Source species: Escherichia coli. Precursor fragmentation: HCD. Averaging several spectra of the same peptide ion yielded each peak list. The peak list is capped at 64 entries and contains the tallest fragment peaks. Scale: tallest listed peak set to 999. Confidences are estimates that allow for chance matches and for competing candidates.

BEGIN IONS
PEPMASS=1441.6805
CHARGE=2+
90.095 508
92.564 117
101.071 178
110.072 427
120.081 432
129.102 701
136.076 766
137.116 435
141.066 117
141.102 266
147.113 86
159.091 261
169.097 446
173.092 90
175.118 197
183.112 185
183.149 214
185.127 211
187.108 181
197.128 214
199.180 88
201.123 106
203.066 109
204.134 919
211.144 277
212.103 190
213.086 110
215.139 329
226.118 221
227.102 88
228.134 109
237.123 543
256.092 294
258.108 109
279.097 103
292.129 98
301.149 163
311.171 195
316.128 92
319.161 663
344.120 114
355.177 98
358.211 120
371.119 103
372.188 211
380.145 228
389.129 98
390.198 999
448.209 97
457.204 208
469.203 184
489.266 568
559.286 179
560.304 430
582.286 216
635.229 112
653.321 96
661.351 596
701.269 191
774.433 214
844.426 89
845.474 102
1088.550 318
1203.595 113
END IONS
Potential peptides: {"TYDSADLN[Deamidated]GGN[Deamidated]LQTGLTAGGEALTAVAN[Deamidated]GK": 0.90}
Cleavages seen: 11 of 29
Protein's organism: Escherichia coli
Marked peaks: 101.071: Q immonium; 129.102: y1-H2O; 136.076: Y immonium; 147.113: y1; 173.092: TA internal; 185.127: AL internal; 187.108: y2-NH3; 197.128: LT-H2O internal; 203.066: DS internal; 204.134: y2; 215.139: LT internal; 237.123: a2; 258.108: GEA internal; 279.097: YD internal; 301.149: y3-H2O; 319.161: y3; 372.188: y4-H2O; 380.145: b3; 389.129: DSAD internal; 390.198: y4; 489.266: y5; 560.304: y6; 635.229: b6-H2O; 661.351: y7; 774.433: y8; 845.474: y9; 1088.550: y12